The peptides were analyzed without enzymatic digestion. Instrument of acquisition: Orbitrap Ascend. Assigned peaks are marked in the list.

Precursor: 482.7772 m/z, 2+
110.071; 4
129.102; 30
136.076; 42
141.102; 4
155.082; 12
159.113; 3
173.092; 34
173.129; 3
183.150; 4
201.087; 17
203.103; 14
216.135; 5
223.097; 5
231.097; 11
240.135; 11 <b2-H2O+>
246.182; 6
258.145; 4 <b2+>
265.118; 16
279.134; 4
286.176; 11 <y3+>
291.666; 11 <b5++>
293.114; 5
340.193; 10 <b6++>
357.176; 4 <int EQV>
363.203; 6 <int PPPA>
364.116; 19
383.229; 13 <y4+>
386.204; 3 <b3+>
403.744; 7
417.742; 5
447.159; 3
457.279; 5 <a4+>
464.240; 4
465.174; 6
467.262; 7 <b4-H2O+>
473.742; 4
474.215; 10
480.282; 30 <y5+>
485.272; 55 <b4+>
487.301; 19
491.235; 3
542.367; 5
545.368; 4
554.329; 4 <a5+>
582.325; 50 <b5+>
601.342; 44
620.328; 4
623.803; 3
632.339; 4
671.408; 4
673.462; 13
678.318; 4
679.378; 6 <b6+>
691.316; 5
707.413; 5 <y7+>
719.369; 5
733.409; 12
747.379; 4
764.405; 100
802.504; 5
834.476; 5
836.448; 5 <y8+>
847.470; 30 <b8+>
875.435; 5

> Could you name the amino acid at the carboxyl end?
Valine, written V.

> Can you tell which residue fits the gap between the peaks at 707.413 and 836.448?
The difference is 129.035, which corresponds to glutamate (E), residue mass 129.043.

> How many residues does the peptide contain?
9 amino acid residues.

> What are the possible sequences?
KEQVPPPAV, secure
Further peaks fit a co-eluting peptide: AEYNGRLAA/2 at m/z 482.75, with b2+ 201.087, y5+ 487.301, y6+ 601.342, b6+ 691.316, y7+ 764.405, b8+ 875.435